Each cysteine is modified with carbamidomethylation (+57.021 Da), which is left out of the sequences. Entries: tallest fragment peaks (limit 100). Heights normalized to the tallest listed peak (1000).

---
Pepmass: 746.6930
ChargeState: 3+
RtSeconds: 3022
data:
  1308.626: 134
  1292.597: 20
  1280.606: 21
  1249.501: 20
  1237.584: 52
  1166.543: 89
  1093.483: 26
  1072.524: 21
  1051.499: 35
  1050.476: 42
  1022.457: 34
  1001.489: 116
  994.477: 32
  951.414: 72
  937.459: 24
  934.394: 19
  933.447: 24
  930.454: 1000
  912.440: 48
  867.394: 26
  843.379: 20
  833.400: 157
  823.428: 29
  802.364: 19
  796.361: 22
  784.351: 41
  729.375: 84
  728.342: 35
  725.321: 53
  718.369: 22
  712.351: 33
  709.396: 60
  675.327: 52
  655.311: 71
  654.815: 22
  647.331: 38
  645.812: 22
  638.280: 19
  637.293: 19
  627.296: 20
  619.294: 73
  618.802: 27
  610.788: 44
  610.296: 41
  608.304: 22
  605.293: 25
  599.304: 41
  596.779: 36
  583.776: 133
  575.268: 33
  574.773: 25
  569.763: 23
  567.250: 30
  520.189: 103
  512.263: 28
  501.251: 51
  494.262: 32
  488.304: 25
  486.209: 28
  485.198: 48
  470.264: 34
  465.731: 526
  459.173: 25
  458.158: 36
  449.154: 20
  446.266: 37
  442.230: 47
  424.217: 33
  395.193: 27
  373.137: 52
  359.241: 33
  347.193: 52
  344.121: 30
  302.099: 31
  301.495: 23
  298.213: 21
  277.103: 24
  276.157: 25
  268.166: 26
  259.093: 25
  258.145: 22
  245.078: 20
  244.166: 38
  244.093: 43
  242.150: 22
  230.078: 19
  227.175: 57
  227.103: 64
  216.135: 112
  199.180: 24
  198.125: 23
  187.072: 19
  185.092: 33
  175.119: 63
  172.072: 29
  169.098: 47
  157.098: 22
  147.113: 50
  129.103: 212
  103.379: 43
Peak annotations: 147.113 -> y1; 276.157 -> y2; 347.193 -> y3; 446.266 -> y4; 833.400 -> y8; 930.454 -> y9; 465.731 -> y9++; 1001.489 -> y10; 501.251 -> y10++; 1072.524 -> y11; 216.135 -> b2; 157.098 -> b3++; 442.230 -> b4; 709.396 -> b7; 823.428 -> b8; 1166.543 -> b13; 583.776 -> b13++; 1237.584 -> b14; 619.294 -> b14++; 1308.626 -> b15; 654.815 -> b15++; 129.103 -> y1-H2O; 258.145 -> y2-H2O; 912.440 -> y9-H2O; 198.125 -> b2-H2O; 424.217 -> b4-H2O; 574.773 -> b13-H2O++; 575.268 -> b13-NH3++; 610.296 -> b14-H2O++; 610.788 -> b14-NH3++; 645.812 -> b15-H2O++; 169.098 -> internal-PA; 172.072 -> internal-NG; 185.092 -> internal-PS; 187.072 -> internal-DA; 227.103 -> internal-PE; 230.078 -> internal-GGD; 244.093 -> internal-NE; 268.166 -> internal-PAV; 395.193 -> internal-PEPA; 485.198 -> internal-PSGNE; 494.262 -> internal-PEPAV; 608.304 -> internal-PEPAVN
Peptide call: SKPEPAVNGGGGDAAPSGNEVAEK - confident
Modified residues: none
Molecular formula: C92H148N28O37
Theoretical neutral mass: 2237.0560 Da
Precursor mass error: +0.5 ppm
Bonds covered: 13 of 23
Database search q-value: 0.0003
Source protein: Nuclear autoantigenic sperm protein (NASP, A0A8V1A5R8)
Protein's organism: Gallus gallus
Neutral mass: 2237.057 Da
Order not shown by the fragments: S1-K2, P5-V7, G9-D13, S17-E20

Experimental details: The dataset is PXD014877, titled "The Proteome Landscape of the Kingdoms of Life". Conditions of this sample: organism: Gallus gallus; fraction: high-pH fraction 7. Proteins were cut into peptides with trypsin. The measurements used Q Exactive as the mass spectrometer and HCD for fragmentation.